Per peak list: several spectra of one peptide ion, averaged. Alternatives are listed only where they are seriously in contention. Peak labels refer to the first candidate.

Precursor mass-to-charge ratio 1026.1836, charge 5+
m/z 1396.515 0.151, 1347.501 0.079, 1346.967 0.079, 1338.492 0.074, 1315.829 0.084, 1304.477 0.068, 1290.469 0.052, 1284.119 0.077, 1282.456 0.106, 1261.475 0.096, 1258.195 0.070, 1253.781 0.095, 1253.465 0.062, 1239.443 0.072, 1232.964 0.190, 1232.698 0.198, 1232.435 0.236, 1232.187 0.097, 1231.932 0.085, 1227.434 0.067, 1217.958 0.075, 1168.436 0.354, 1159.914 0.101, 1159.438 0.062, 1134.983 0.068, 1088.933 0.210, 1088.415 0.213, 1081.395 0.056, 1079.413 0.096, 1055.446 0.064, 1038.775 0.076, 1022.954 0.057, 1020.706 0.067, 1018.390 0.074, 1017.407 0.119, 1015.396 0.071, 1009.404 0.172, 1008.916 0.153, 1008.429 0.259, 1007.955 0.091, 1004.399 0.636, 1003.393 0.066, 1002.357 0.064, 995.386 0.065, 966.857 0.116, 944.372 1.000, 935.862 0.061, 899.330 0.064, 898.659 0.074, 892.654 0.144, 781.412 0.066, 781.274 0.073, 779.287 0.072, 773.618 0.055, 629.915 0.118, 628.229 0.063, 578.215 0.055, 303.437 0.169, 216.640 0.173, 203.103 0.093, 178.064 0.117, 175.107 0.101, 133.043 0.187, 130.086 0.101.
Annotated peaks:
944.372 → y15++
1168.436 → y18++
1008.429 → y16++
1088.415 → y17++
1088.933 → y17++ 13C
133.043 → imm(C(cam))
1009.404 → y16++ 13C2
1008.916 → y16++ 13C
1396.515 → b22++
629.915 → y15+++
966.857 → b15++
1282.456 → b10
1159.914 → y18-NH3++
175.107 → a2
1261.475 → y20++
1079.413 → b17++
1253.781 → b29+++ 13C
203.103 → b2
1346.967 → b21++
1217.958 → y19++
1338.492 → b21-NH3++
779.287 → y18+++
1239.443 → b19++
1015.396 → b16++
1253.465 → b29+++
1159.438 → b18++
935.862 → y15-NH3++
578.215 → int TC(cam)C(cam)R
Suggested sequence: TTC(cam)C(cam)RPSC(cam)C(cam)VSSC(cam)C(cam)RPQC(cam)C(cam)QSVC(cam)C(cam)QPTC(cam)C(cam)RPSC(cam)SISSC(cam)C(cam)R
Conf.: probable, 90%
Lower-ranked matches: -
Chemical formula: C186H312N70O70S15
Calculated mass: 5125.8817 Da
Bonds covered: 14 of 39
Order not fixed by the main ion series: C3-V10, S11-R15, P26-C29, R30-R40

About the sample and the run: Source organism: Escherichia coli. Fragmentation was done with HCD.